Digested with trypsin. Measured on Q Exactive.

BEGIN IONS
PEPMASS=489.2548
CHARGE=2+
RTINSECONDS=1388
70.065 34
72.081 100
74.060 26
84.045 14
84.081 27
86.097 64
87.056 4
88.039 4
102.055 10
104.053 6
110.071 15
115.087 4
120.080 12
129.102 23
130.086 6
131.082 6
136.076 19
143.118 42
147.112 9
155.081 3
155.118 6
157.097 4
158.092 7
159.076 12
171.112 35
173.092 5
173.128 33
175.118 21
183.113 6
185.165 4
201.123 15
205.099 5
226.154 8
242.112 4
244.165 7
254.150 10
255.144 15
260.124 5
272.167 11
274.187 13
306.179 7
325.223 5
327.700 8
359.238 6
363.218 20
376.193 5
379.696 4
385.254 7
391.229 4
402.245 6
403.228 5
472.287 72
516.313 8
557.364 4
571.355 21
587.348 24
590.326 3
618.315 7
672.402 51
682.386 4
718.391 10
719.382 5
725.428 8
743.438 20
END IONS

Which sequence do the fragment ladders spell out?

Precursor (2+) at m/z 489.2548: neutral mass 976.495 Da.

y ions: C-terminus first, starting mass water plus a proton (19.018):
y1 175.118: +156.100 = R
y2 274.187: +99.069 = V
y3 403.228: +129.041 = E
y4 516.313: +113.085 = L/I
y5 587.348: +71.035 = A
y6 718.391: +131.043 = M
Step from the final y ion to the whole peptide (MH+): 259.11 = a gap (could be C + R, or M + Q, in either order)

Take a proton (1.007) as the start and read the b series from the N-terminus:
b2 159.076: +158.069 = a gap (could be A + S, or G + T, in either order)
b3 260.124: +101.048 = T

Sequence with mass gaps: <gap 158.069>TMALEVR. Mass does not tell L from I, so L stands for either.

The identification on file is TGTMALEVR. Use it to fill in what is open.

158.069 = TG (calculated 158.069)
The whole peptide comes to 976.501 Da, against 976.495 measured.

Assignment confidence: 90%
What each peak is: y1 (175.118), y2 (274.187), y3 (403.228), y4 (516.313), y5 (587.348), y6 (718.391), b2 (159.076), b3 (260.124), y1-NH3 (158.092), b3-H2O (242.112), a1 (74.060), a2 (131.082), immonium V (72.081), immonium E-H2O (84.045), immonium L/I (86.097), immonium E (102.055), immonium M (104.053)